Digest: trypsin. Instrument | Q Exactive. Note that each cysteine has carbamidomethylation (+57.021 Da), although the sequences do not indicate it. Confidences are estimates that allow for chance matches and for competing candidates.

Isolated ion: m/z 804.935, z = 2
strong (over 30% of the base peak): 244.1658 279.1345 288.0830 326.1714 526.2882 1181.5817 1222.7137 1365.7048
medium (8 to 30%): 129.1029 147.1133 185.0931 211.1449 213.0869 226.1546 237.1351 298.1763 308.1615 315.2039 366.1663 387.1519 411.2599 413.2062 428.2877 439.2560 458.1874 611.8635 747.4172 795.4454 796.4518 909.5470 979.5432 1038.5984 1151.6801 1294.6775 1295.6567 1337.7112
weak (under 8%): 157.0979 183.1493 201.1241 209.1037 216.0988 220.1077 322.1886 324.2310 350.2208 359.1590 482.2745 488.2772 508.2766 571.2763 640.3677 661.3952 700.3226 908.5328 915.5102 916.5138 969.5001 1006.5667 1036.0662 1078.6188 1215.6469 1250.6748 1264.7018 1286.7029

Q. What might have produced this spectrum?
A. DGDVALEIRPDLAPK
ID confidence: high
Close rivals: nothing close

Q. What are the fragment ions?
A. 244.1658 (y2), 326.1714 (int(PDL)), 1365.7048 (b13), 288.0830 (b3), 1222.7137 (y11), 526.2882 (y5-NH3), 1181.5817 (b11), 1038.5984 (y9), 1151.6801 (y10), 1337.7112 (a13), 909.5470 (y8), 226.1546 (y2-H2O), 1294.6775 (b12), 458.1874 (b5), 428.2877 (y4), 213.0869 (int(PD)), 129.1029 (y1-H2O), 147.1133 (y1), 747.4172 (y14++), 185.0931 (int(PD-CO)), 387.1519 (b4), 315.2039 (y3), 298.1763 (y3-NH3), 611.8635 (y11++), 411.2599 (y4-NH3), 661.3952 (y12++), 640.3677 (y6), 969.5001 (b9), 482.2745 (int(IRPD)), 359.1590 (a4), 571.2763 (b6), 700.3226 (b7)

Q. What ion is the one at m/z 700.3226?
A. That peak, m/z 700.3226, is b7: the first 7 residues (DGDVALE), charge 1+.

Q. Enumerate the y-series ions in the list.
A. y1, y2, y3, y4, y6, y8, y9, y10, y11, y12 and y14.